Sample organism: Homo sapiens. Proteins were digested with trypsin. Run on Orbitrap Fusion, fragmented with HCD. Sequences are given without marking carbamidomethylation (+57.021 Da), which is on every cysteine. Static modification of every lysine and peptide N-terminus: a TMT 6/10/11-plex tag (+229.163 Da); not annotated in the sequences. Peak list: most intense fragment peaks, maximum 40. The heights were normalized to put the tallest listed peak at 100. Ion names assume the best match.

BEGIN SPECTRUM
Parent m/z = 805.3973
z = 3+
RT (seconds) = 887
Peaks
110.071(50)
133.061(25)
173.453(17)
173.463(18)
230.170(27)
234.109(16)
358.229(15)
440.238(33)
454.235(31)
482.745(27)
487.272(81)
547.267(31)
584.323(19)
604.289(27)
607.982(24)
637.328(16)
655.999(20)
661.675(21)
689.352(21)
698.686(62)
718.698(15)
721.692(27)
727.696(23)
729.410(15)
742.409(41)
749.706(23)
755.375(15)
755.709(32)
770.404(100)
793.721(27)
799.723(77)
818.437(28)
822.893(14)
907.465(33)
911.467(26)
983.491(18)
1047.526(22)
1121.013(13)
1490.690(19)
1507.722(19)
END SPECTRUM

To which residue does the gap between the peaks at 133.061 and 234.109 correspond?
The gap comes to 101.048. The residue that fits is threonine (T), residue mass 101.048.

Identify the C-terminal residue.
N (asparagine).

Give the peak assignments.
133.061 y1 +N, 234.109 y2 +T, 1507.722 y13, 822.893 y14++ +H, 358.229 b1 +Q, 487.272 b2 +E, 584.323 b3 +P, 770.404 b4 +W, 907.465 b5 +H, 454.235 b5++, 482.745 b6++ +G, 547.267 b7++ +E, 604.289 b8++ +N, 818.437 b10++ +AK, 911.467 b12++ +GE, 983.491 b14++ +SG, 1047.526 b15++ +Q, 1490.690 y13-NH3, 742.409 a4, 799.723 p-NH3+++, 110.071 imm H, 230.170 cleaved tag

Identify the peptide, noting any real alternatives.
1. QEPWHGENAKGESGQSTN (0.99)

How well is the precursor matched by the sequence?
The mass error is +1.5 ppm, as the calculated m/z is 805.3961.

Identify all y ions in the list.
y1, y2, y13 and y14.

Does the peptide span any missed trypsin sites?
Missed sites: 1, after K10.

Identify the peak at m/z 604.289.
m/z 604.289 is due to b8++, that is, the first 8 residues (QEPWHGEN), charge 2+.